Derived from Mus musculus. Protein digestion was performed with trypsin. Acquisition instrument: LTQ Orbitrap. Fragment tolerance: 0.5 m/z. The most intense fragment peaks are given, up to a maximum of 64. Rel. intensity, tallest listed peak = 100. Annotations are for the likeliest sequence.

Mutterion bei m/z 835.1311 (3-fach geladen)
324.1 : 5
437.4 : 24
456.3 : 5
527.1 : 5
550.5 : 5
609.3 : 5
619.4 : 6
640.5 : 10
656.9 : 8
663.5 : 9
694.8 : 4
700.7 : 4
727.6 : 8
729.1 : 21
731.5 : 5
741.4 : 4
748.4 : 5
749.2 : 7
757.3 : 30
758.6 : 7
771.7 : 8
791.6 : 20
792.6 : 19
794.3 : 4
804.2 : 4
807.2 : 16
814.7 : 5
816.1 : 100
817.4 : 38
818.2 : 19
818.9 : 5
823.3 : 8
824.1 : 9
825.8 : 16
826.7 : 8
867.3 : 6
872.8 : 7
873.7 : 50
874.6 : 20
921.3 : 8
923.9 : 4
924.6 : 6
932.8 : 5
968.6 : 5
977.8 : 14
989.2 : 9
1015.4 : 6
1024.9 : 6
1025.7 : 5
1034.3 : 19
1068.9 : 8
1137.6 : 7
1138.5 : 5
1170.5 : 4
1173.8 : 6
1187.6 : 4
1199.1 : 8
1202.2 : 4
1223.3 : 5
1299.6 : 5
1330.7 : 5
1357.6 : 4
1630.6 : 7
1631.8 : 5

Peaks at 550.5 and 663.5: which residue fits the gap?
The gap amounts to 113.0; the matching residue is leucine or isoleucine (L/I) at residue mass 113.1.

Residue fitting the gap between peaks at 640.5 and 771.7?
The step is 131.2; methionine (M) has residue mass 131.0 and matches it.

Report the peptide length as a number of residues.
23 residues long.

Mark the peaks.
  437.4 y4
  550.5 y5 +I
  663.5 y6 +L
  873.7 y8 +PI
  1173.8 y11 +SNV
  867.3 y16^2
  932.8 y17^2 +M
  989.2 y18^2 +L
  456.3 b4
  640.5 b6 +AL
  771.7 b7 +M
  1330.7 b12
  816.1 b15^2 +SNV
  921.3 b17^2 +PI
  977.8 b18^2 +L
  1034.3 b19^2 +I
  758.6 y7-H2O
  656.9 b12-H2O^2
  757.3 b14-H2O^2
  807.2 b15-H2O^2
  968.6 b18-H2O^2
  874.6 y8 iso1

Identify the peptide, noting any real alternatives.
  VELNALMTDETISNVPILILGNK(+6) [0.99]

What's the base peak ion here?
m/z 816.1 corresponds to b15^2, i.e. the first 15 residues (VELNALMTDETISNV), charge 2+.